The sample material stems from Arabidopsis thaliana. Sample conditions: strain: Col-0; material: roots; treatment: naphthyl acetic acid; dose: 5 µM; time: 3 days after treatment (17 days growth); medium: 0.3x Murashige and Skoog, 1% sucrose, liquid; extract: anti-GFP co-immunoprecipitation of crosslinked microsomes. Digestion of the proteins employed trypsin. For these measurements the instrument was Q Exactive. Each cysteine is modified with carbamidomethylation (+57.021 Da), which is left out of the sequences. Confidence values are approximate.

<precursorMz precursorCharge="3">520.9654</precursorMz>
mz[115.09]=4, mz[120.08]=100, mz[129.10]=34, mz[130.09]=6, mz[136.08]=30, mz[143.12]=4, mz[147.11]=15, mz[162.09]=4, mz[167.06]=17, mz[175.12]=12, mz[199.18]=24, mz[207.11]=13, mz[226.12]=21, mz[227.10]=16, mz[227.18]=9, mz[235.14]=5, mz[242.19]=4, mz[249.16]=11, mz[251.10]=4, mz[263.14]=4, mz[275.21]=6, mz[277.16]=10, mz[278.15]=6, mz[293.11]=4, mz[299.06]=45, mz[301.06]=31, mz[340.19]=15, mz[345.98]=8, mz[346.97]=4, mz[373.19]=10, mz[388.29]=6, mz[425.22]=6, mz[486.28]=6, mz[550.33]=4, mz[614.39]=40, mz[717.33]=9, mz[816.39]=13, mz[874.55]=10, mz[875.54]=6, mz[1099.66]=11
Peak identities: y1 +K at 147.11 | y2 +K at 275.21 | y3 +L at 388.29 | y5 +PE at 614.39 | y7 +FL at 874.55 | y9 +PQ at 1099.66 | y9++ at 550.33 | y1-H2O at 129.10 | y1-NH3 at 130.09 | a2 at 207.11 | internal LPE at 340.19 | internal PQF at 373.19 | immonium F at 120.08
ID: FSGGIPQFLPELKK
Match probability: 0.90
Modifications: none
Chemical formula: C75H117N17O19
Share of listed intensity explained: 46%
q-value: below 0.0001
Observed mass: 1559.874 Da